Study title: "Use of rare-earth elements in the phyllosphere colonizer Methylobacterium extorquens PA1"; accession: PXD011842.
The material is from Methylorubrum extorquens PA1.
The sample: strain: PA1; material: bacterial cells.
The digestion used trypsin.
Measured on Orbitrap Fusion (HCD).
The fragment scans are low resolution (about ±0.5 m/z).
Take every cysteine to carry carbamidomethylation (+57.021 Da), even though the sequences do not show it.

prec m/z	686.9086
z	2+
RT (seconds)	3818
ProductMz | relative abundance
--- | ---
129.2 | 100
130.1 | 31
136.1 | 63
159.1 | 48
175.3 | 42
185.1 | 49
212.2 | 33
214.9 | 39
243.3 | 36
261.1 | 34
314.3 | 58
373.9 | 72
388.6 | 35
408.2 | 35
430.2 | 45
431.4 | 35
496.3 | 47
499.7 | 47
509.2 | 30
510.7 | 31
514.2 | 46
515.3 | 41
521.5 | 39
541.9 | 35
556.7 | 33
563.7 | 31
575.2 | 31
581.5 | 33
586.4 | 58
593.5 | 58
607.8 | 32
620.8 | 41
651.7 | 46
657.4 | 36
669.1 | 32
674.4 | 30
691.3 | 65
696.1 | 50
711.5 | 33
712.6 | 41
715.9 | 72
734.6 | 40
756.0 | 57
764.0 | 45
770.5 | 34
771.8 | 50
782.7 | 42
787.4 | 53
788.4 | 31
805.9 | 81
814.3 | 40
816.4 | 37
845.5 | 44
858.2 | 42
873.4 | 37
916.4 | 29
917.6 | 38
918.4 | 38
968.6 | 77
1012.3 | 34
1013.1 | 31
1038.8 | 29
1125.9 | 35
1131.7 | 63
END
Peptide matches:
1. KIYWALVAGVPR (prob. 0.90)
Modifications: none
Calculated monoisotopic mass: 1371.8027 Da
Precursor mass error: -0.0 ppm
Share of listed intensity explained: 13%
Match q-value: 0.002
Precursor neutral mass: 1371.803 Da
Order not shown by the fragments: K1-I2, L6-P11
Peaks accounted for: y1 175.3, y7 711.5, y8 782.7, y9 968.6, y10 1131.7, Y immonium 136.1, W immonium 159.1